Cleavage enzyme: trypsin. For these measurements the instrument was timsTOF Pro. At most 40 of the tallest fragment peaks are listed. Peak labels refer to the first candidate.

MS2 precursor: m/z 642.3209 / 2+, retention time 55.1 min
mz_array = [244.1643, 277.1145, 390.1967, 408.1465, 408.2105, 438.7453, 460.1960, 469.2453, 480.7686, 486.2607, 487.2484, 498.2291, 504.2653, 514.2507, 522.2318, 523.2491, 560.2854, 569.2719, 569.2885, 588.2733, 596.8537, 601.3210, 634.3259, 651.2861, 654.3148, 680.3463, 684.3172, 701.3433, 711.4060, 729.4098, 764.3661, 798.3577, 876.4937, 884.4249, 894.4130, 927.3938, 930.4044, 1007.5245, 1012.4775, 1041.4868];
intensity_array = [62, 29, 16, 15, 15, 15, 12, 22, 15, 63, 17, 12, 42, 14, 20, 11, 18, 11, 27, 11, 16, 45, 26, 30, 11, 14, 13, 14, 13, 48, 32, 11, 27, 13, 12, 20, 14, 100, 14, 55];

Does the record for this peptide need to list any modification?
Negative.

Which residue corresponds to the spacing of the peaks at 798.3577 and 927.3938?
The gap comes to 129.0361. The residue that fits is glutamate (E), residue mass 129.0426.

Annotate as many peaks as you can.
244.1643 is y2; 277.1145 is b2; 438.7453 is y7 2+; 504.2653 is y8 2+; 569.2719 is b9 2+; 601.3210 is y5; 711.4060 is y6-H2O; 729.4098 is y6; 798.3577 is b6; 876.4937 is y7; 927.3938 is b7; 1007.5245 is y8

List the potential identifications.
FEMFKDEIPK (0.99)